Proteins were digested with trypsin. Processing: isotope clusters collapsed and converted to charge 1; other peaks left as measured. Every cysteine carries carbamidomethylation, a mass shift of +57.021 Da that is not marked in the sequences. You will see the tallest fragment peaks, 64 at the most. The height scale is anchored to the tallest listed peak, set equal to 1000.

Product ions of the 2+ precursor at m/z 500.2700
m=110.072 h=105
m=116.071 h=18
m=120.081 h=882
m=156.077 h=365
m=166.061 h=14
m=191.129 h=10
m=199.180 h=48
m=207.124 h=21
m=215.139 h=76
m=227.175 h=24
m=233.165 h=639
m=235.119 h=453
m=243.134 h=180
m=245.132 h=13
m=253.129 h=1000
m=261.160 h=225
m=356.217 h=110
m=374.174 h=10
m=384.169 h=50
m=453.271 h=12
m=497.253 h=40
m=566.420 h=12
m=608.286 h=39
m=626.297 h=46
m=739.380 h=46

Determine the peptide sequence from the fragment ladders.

The precursor is at m/z 500.2700, its charge is 2+, and its neutral mass is 998.525 Da.

y-ion ladder, read starting at the C-terminus, from H2O plus a proton (19.018):
y1 156.077: +137.059 = H
y2 253.129: +97.052 = P
y3 384.169: +131.040 = M
y4 497.253: +113.084 = L/I
y5 626.297: +129.044 = E
y6 739.380: +113.083 = L/I
From the final y ion to the full peptide (MH+): 260.15 = tentatively F + L/I, order unknown

Partial sequence: <260.15>LELMPH. Each L may be isoleucine.

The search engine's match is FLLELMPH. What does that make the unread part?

- FL: calculated 260.152, observed 260.15
Peptide mass: 998.526 Da (calculated).

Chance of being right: 99%
Marked peaks: 110.072 [H immonium] | 120.081 [F immonium] | 156.077 [y1] | 199.180 [int(LL-CO)] | 215.139 [int(LE-CO)] | 227.175 [int(LL)] | 233.165 [a2] | 235.119 [y2-H2O] | 243.134 [int(LE)] | 245.132 [int(LM)] | 253.129 [y2] | 261.160 [b2] | 356.217 [int(LLE)] | 374.174 [int(ELM)] | 384.169 [y3] | 497.253 [y4] | 608.286 [y5-H2O] | 626.297 [y5] | 739.380 [y6]